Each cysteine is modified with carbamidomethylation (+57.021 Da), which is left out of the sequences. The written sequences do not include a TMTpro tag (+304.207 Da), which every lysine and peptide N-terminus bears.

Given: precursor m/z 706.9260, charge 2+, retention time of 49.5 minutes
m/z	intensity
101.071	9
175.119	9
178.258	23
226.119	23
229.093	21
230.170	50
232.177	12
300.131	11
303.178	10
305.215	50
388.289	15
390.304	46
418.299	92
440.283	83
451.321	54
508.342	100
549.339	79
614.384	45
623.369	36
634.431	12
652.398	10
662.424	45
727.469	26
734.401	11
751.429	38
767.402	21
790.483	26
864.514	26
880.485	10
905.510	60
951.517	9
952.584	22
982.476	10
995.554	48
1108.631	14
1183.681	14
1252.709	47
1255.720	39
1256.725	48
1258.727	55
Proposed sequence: IMIQDGK
Conf.: firm, 99%
Next best: none found
Mods: only the fixed ones | Precursor mass error: +1.4 ppm | Bonds covered: 6 of 6 | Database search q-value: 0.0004 | Source protein: Ankyrin repeat and SOCS box protein 2 (Asb2, Q8K0L0) | Species: Mus musculus | Stretches of unproven order: none
Fragment annotation: 101.071 imm(Q) | 305.215 tag ion | 390.304 a1 | 418.299 b1 | 451.321 y1 | 508.342 y2 | 549.339 b2 | 623.369 y3 | 634.431 a3 | 662.424 b3 | 734.401 y4-17 | 751.429 y4 | 790.483 b4 | 864.514 y5 | 905.510 b5 | 995.554 y6

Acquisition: The sample material stems from Mus musculus. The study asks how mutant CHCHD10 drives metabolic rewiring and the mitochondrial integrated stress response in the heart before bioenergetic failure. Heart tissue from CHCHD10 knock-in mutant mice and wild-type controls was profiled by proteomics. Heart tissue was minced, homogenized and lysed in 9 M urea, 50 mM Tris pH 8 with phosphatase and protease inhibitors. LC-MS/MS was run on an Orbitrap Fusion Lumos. Sample conditions: material: heart. Proteins were cut into peptides with trypsin. Spectra from Orbitrap Fusion Lumos, fragmentation method HCD.